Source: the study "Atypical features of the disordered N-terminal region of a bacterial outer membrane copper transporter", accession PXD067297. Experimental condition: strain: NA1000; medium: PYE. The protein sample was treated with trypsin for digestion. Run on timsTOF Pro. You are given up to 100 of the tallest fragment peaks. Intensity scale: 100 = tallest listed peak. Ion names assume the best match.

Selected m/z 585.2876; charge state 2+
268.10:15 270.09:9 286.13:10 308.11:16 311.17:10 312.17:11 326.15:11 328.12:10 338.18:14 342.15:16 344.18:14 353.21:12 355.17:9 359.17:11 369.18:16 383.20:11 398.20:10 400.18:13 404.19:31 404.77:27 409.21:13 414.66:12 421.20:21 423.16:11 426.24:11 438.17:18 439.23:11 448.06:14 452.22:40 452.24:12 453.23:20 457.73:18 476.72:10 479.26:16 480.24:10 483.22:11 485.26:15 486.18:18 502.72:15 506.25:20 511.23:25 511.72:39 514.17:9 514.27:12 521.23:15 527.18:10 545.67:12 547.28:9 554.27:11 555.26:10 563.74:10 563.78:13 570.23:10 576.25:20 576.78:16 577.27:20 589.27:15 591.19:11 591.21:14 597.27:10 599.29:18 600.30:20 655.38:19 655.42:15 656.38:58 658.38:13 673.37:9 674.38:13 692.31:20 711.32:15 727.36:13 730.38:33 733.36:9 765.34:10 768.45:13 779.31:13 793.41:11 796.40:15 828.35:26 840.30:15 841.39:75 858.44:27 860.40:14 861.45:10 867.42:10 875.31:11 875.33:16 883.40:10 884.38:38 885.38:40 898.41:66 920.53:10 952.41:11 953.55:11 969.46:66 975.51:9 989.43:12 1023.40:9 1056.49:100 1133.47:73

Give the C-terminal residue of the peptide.
It is arginine (R).

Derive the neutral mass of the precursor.
It is 1168.561 Da, since (m/z − 1.00728) × 2 gives that value.

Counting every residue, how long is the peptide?
It has 10 residues.

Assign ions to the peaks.
338.18 = y2+, 452.22 = y3+, 599.29 = y4+, 727.36 = y5+, 841.39 = y6+, 421.20 = y6++, 898.41 = y7+, 969.46 = y8+, 1056.49 = y9+, 476.72 = y8-NH3++, 311.17 = b4-H2O+, 576.78 = prec-NH3++

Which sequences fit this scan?
LSAGNQFNYR - 0.99
Looks chimeric with: FHGMSEADFK (2+, m/z 584.76): 342.15 = b3+, 480.24 = y4+, 875.33 = b8+, 884.38 = y8+